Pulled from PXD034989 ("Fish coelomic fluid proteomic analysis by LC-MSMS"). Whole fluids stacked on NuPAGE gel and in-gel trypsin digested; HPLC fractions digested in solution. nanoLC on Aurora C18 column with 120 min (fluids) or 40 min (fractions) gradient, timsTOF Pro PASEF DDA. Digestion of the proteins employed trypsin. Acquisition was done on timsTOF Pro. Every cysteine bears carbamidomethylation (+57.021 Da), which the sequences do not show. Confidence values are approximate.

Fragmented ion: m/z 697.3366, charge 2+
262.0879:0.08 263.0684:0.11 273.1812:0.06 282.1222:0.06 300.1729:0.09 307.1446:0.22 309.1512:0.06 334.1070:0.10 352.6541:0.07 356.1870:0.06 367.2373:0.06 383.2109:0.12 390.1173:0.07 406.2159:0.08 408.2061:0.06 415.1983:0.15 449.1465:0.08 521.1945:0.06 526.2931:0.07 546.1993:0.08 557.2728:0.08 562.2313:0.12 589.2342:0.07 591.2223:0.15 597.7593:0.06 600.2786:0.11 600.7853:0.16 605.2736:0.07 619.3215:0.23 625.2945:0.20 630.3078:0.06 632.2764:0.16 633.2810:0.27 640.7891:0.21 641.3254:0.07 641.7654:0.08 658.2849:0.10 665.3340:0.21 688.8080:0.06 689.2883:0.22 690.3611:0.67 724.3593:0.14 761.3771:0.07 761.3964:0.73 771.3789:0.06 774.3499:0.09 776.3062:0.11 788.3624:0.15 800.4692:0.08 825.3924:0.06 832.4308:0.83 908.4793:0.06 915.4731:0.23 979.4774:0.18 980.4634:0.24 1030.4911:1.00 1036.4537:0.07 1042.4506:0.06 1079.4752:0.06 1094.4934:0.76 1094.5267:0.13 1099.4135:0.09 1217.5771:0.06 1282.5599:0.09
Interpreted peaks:
307.1446	y2 +CK
406.2159	y3 +V
619.3215	y5 +NV
690.3611	y6 +A
761.3964	y7 +A
832.4308	y8 +A
979.4774	y9 +M[+15.9949]
1094.4934	y10 +D
640.7891	y11(2+) +W
300.1729	b2 +IW
415.1983	b3 +D
562.2313	b4 +M[+15.9949]
633.2810	b5 +A
408.2061	y8-NH3(2+)
915.4731	y9-CH4SO
632.2764	y11-NH3(2+)
825.3924	b8-CH4SO
605.2736	a5
665.3340	precursor-CH4SO(2+)
688.8080	precursor-NH3(2+)
263.0684	int(DM[+15.9949])
334.1070	int(DM[+15.9949]A)
449.1465	int(WDM[+15.9949])
Peptide call: IWDM[+15.9949]AAANVVCK - 99%
Mods: oxidation on M4 | Error: +4.1 ppm | Matched intensity: 55% | Cleavages seen: 9 of 11 | Protein match: trypsin (cfi, A0A8D0DBK5)